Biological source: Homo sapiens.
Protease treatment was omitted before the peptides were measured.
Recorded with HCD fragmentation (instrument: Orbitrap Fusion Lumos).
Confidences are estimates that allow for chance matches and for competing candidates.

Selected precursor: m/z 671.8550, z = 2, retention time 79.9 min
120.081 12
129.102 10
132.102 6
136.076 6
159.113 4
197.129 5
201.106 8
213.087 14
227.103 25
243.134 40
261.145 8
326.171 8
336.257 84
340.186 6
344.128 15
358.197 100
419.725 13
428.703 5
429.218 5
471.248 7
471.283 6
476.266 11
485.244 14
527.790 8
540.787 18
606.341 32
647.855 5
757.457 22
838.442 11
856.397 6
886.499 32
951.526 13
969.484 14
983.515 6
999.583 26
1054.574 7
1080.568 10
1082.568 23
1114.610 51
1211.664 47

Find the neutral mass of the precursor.
Computed: 1341.695 Da. Method: (m/z − 1.00728) × 2.

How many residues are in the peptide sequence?
Residue count: 11.

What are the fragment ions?
y1 +L = 132.102, y2 +E = 261.145, y6 = 757.457, y7 +E = 886.499, y8 +L = 999.583, y9 +D = 1114.610, y10 +P = 1211.664, y10²⁺ = 606.341, b3 +MPD = 344.128, b7 = 856.397, b7²⁺ = 428.703, b8 +L = 969.484, b8²⁺ = 485.244, b9 +I = 1082.568, y2-H2O = 243.134, a2 = 201.106, a9 = 1054.574, internal-PD = 213.087, internal-PDL = 326.171

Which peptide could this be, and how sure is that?
MPDLENRLIEL
Chance of being right: 99%